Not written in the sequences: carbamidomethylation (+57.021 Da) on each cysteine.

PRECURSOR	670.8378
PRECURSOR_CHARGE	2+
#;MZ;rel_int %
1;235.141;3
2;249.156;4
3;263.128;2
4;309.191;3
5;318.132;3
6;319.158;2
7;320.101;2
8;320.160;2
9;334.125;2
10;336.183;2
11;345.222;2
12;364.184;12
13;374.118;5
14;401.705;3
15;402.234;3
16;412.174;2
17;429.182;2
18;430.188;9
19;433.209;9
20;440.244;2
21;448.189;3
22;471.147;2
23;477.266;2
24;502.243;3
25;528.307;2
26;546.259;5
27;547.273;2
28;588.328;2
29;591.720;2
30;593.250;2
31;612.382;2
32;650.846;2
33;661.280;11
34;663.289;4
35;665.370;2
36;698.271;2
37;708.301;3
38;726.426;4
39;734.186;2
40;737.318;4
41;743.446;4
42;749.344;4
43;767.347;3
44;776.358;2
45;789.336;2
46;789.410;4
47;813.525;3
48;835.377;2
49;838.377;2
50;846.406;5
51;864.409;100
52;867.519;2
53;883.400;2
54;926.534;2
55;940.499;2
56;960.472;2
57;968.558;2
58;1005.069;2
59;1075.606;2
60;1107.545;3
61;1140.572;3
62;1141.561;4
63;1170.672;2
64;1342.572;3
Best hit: SLYIPGYVEN(+0.98)GK
How sure: 75%
Alternative assignments: none
Precursor neutral mass: 1339.661 Da
Fragment matches:
m/z 319.158: y3
m/z 547.273: y5
m/z 767.347: y7
m/z 864.409: y8
m/z 1140.572: y10
m/z 364.184: b3
m/z 477.266: b4
m/z 430.188: y4-H2O
m/z 749.344: y7-H2O
m/z 846.406: y8-H2O
m/z 960.472: y9-NH3
m/z 336.183: a3
m/z 320.160: GYV internal
m/z 661.280: PGYVEN(+0.98) internal

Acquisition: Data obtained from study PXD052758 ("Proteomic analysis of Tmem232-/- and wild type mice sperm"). Sample organism: Mus musculus. Recorded for this sample: material: sperm from caudal epididymis; time: 8 weeks old; multiplexed genotypes: Tmem232 knockout and wild type. Cleaved with trypsin. MS instrument: timsTOF Pro. Fragment peaks have been charge-reduced to 1+ wherever their charge could be determined.